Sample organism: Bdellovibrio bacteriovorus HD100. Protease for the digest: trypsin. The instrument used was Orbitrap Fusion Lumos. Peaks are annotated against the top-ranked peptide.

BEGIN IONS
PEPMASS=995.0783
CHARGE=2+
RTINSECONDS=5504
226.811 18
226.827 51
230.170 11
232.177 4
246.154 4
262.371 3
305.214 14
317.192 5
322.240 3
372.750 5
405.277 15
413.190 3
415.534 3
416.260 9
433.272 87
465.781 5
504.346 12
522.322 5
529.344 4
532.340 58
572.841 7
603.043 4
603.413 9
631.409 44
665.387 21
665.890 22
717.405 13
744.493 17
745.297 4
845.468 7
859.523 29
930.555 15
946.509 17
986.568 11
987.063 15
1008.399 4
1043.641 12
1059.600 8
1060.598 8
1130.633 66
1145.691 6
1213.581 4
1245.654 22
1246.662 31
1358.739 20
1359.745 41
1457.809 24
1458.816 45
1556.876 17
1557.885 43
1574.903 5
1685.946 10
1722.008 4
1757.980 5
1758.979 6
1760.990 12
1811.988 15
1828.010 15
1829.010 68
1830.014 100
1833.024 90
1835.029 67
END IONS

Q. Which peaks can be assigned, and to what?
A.
- 246.154: y2
- 305.214: cleaved tag
- 317.192: y3
- 405.277: a1
- 416.260: y4
- 433.272: b1
- 504.346: a2
- 529.344: y5
- 532.340: b2
- 603.413: a3
- 631.409: b3
- 717.405: y7
- 744.493: b4
- 845.468: y8
- 859.523: b5
- 930.555: b6
- 946.509: y9
- 986.568: parent-17(2+)
- 987.063: parent-17(2+) M+1
- 1043.641: b7
- 1059.600: y10
- 1060.598: y10 M+1
- 1130.633: y11
- 1245.654: y12
- 1246.662: y12 M+1
- 1358.739: y13
- 1457.809: y14
- 1556.876: y15

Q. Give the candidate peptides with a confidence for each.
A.
  [+304.2071]-QVVIDAITQGMLVAAR, probability 0.99

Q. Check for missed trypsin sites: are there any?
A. Zero missed sites.

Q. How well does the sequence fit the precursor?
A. Calculation gives m/z 995.0779, hence an error of +0.4 ppm.

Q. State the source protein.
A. Transcription termination/antitermination protein NusA (nusA, Q6MMS7), residues 25 to 40.